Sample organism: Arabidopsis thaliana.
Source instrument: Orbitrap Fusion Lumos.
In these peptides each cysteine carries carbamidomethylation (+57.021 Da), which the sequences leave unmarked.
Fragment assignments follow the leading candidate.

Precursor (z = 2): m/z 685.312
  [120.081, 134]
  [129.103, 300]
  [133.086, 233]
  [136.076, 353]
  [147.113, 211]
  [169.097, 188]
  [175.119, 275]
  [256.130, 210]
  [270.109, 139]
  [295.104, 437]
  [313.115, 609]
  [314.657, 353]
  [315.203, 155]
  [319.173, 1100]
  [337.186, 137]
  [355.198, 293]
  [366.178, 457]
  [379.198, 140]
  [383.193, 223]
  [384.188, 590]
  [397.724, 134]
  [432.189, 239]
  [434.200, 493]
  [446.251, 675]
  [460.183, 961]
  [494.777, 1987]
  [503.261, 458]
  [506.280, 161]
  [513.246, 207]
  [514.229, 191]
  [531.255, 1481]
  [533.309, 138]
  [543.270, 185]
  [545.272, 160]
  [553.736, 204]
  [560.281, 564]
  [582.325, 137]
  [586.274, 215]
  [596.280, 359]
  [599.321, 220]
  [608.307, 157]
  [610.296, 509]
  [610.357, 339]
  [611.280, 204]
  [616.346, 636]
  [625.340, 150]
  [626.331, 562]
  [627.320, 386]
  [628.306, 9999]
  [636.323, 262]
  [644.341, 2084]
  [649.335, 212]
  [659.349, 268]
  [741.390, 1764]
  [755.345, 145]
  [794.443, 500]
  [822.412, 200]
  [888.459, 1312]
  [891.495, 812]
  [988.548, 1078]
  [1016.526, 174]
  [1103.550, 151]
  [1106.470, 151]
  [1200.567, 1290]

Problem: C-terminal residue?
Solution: R = arginine.

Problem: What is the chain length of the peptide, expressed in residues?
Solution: Residues: 12.

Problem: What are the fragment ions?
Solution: y1 +R = 175.12 | y3 +GS = 319.17 | y4 +D = 434.20 | y5 +P = 531.26 | y6 +P = 628.31 | y6 2+ = 314.66 | y7 +L = 741.39 | y8 +F = 888.46 | y9 +Q = 1016.53 | y10 +S = 1103.55 | y5-H2O = 513.25 | y5-NH3 = 514.23 | y6-H2O = 610.30 | y6-NH3 = 611.28 | y10-H2O 2+ = 543.27 | b2-H3PO4 = 169.10 | b3-H3PO4 = 256.13 | b4-H3PO4 = 384.19 | b6-H3PO4 = 644.34 | p-H3PO4 2+ = 636.32 | int PDG = 270.11 | imm. F = 120.08

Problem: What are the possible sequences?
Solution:
- VS[Phospho]SQFLPPDGSR (very likely, 90%)
- VSS[Phospho]QFLPPDGSR (long shot, 10%)

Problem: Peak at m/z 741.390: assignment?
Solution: m/z 741.390 is y7: the last 7 residues (LPPDGSR), charge 1+.

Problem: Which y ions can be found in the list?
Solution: y1, y3, y4, y5, y6, y7, y8, y9 and y10.

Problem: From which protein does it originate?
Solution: Protein phosphatase 2C and cyclic nucleotide-binding/kinase domain-containing protein (At2g20050/At2g20040, Q9SL76), residues 84 to 95.